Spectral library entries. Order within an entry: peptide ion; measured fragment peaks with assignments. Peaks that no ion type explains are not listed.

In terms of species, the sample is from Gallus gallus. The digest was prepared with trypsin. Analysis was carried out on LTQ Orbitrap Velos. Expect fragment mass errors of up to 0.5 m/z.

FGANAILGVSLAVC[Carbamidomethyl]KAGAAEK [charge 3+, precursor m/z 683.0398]
> 205.2 3 b(2)
> 444.2 7 b(5)-NH3
> 461.3 4 b(5)
> 502.9 3 y(10)^2+
> 529.3 6 y(6)-NH3
> 546.4 4 y(6)
> 557.3 9 b(6)-NH3
> 559.5 4 y(11)^2+
> 574.4 4 b(6)
> 603.1 10 y(12)^2+
> 652.7 11 y(13)^2+
> 737.7 100 y(15)^2+
> 794.3 91 y(16)^2+
> 829.8 44 y(17)^2+
> 834.5 7 y(8)
> 835.6 3 y(8) M+1
> 886.8 44 y(18)^2+ or b(19)^2+
> 922.3 30 y(19)^2+
> 933.6 4 y(9)
> 950.8 30 y(20)^2+
> 1004.6 4 y(10)
> 1005.7 3 y(10) M+1
Match confidence: 99%